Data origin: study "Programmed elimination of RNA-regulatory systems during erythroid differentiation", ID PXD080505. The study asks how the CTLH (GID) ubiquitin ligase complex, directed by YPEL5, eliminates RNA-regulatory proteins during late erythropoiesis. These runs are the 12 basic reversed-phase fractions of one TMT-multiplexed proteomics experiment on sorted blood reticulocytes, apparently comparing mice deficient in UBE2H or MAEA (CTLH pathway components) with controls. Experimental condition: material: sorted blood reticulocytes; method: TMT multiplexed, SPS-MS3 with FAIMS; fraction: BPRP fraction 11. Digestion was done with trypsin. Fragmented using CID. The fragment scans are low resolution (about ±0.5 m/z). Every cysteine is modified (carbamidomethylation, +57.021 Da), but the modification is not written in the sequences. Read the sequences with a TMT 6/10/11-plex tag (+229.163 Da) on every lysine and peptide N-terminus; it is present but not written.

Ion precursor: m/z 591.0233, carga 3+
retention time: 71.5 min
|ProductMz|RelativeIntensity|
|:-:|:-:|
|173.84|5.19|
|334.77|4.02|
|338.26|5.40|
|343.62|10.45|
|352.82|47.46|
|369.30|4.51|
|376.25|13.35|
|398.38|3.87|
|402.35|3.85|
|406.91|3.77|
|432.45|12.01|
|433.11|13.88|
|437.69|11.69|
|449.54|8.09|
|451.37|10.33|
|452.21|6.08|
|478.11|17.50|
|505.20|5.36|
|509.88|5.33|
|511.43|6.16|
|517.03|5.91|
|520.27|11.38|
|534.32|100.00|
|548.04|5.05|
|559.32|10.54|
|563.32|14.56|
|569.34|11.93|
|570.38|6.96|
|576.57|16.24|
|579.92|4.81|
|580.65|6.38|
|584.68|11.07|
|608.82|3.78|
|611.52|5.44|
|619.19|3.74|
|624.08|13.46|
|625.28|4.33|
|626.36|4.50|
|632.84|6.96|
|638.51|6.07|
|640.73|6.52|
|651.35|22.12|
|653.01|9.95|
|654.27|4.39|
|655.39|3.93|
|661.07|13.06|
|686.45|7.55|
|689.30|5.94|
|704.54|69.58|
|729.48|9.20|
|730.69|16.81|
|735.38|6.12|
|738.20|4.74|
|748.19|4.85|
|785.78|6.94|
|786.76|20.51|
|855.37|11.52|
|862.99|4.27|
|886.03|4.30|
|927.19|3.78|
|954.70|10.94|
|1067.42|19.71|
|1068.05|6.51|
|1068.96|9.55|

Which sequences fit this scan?
PLVVVCGLPSSGK 99%

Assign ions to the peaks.
376.25: y1, 433.11: y2, 520.27: y3, 704.54: y5, 352.82: y5++, 437.69: y7++, 638.51: b4, 449.54: b6++, 954.70: b7, 478.11: b7++, 1067.42: b8, 534.32: b8++, 626.36: b10++, 686.45: y5-H2O, 661.07: b11-H2O++, 511.43: a3

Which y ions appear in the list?
y1, y2, y3, y5 and y7.

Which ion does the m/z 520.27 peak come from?
mz=520.27; ion=y3; description=the last 3 residues (SGK), charge 1+

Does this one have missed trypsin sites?
None were missed.

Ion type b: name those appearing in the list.
b4, b6, b7, b8 and b10.